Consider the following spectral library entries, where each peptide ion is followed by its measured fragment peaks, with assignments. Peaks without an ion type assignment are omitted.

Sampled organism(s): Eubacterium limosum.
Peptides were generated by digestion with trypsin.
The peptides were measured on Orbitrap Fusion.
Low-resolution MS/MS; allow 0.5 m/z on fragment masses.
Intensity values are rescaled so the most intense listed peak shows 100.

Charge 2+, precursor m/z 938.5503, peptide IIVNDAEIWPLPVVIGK
612.45(12.7%) = y6
626.41(5.1%) = b6
738.34(12.7%) = b7-17
755.41(11.4%) = b7
822.61(63.7%) = y8
823.57(15.2%) = y8 isotope
825.68(7.8%) = y15^2
850.49(5.0%) = b8-18
851.58(13.5%) = b8-17
868.50(53.7%) = b8
1008.68(100.0%) = y9
1009.69(26.7%) = y9 isotope
1026.54(7.4%) = a9
1054.69(28.4%) = b9
1055.64(10.6%) = b9 isotope
1121.74(19.0%) = y10
1122.72(17.0%) = y10 isotope
1264.69(14.6%) = b11
1559.98(6.7%) = b14
Certainty: 0.99

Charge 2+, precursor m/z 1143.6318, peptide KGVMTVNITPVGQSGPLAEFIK
616.30(9.0%) = b6
843.57(26.8%) = b8
844.56(12.2%) = b8 isotope
874.45(13.3%) = y8
926.68(10.1%) = b9-18
944.63(44.4%) = b9
945.56(23.3%) = b9 isotope
961.62(15.5%) = y9
962.63(7.9%) = y9 isotope
1079.89(8.1%) = y21^2
1123.84(9.4%) = b11-17
1134.96(21.0%) = prec-18^2
1308.83(7.2%) = b13-17
1325.80(16.6%) = b13
1326.89(10.0%) = b13 isotope
1342.84(100.0%) = y13
1343.81(82.1%) = y13 isotope
1412.75(10.8%) = b14
1443.86(78.7%) = y14
1444.83(49.4%) = y14 isotope
1469.89(9.2%) = b15
1556.99(22.1%) = y15
1557.96(17.4%) = y15 isotope
1670.96(35.2%) = y16
1671.99(26.4%) = y16 isotope
1680.07(9.2%) = b17
1880.06(11.3%) = b19
1881.18(11.1%) = b19 isotope
Certainty: 0.99